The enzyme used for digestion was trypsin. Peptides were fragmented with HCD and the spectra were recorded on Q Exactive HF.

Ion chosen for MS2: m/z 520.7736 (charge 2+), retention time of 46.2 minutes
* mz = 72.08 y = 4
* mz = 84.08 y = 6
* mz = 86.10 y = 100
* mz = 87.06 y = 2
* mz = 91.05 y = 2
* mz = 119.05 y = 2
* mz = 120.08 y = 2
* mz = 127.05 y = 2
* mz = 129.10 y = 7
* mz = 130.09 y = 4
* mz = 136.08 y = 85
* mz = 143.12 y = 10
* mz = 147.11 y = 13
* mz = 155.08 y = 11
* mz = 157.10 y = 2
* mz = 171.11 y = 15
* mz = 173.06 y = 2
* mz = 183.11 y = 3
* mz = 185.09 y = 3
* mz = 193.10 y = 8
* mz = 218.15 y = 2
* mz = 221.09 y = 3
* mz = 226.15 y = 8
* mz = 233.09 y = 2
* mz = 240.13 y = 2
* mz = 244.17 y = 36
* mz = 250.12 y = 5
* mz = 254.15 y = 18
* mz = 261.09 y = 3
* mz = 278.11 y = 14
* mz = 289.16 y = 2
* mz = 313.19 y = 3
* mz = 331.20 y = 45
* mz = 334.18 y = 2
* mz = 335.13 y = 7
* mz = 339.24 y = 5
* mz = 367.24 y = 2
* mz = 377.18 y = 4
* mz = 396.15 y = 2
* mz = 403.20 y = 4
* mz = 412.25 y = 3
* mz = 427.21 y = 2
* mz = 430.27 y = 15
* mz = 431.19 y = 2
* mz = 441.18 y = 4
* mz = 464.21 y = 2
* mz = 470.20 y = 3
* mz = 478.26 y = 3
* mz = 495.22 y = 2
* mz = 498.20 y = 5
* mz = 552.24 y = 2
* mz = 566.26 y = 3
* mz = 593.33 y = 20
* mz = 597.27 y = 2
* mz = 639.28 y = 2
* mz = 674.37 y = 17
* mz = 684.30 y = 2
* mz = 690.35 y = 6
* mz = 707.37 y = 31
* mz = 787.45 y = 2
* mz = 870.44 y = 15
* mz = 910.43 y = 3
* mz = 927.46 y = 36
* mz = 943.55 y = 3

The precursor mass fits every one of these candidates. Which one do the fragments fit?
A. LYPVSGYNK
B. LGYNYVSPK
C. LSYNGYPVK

Candidate B.

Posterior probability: 0.99
Assignments: 72.08 [V immonium], 84.08 [K-NH3 immonium], 86.10 [L/I immonium], 87.06 [N immonium], 129.10 [y1-H2O], 130.09 [y1-NH3], 136.08 [Y immonium], 143.12 [a2], 147.11 [y1], 157.10 [int. SP-CO], 171.11 [b2], 185.09 [int. SP], 193.10 [int. GY-CO], 221.09 [int. GY], 226.15 [y2-H2O], 244.17 [y2], 250.12 [int. YN-CO], 278.11 [int. YN], 313.19 [y3-H2O], 331.20 [y3], 334.18 [b3], 335.13 [int. GYN], 377.18 [int. NYV], 412.25 [y4-H2O], 427.21 [y7-NH3^2], 430.27 [y4], 431.19 [b4-NH3], 441.18 [int. YNY], 464.21 [int. NYVS], 498.20 [int. GYNY], 593.33 [y5], 690.35 [y6-NH3], 707.37 [y6], 870.44 [y7], 910.43 [y8-NH3], 927.46 [y8]